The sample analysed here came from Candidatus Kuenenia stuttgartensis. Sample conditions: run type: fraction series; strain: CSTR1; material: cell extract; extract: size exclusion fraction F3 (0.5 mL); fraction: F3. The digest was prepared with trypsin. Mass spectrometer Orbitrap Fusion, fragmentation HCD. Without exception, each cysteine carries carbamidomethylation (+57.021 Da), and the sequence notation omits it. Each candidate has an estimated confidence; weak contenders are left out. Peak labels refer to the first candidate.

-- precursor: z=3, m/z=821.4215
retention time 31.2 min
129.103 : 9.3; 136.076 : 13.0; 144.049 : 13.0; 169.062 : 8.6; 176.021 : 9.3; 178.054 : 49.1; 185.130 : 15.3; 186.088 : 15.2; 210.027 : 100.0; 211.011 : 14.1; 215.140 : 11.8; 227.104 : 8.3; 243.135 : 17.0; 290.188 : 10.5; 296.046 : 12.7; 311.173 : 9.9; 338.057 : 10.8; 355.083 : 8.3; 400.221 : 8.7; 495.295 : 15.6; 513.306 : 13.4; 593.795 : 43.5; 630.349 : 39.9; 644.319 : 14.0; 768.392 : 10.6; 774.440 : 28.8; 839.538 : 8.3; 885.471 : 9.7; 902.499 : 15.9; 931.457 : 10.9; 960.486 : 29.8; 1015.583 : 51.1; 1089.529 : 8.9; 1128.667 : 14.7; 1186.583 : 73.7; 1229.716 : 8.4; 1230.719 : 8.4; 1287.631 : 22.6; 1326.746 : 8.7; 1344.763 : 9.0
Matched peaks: y6 (630.349), y9 +GCL (960.486), y10 +E (1089.529), y11 +P (1186.583), y11^2 (593.795), y12 +T (1287.631), y12^2 (644.319), b2 +GQ (186.088), y1-H2O (129.103), b2-NH3 (169.062), b8-H2O (768.392), b9-H2O (931.457), imm. Y (136.076)
Proposed peptide: GQTAEVTVYLITPEGCLPISGEK, probability 90%
Molecular formula: C108H176N26O37S | Calculated mass: 2461.2410 Da | Precursor mass error: +0.7 ppm | Explained intensity: 38% | Cleavages seen: 6 of 22 | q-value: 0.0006 | Measured neutral mass: 2461.243 Da | Order not shown by the fragments: G1-Q2, T3-I11, G15-L17, P18-K23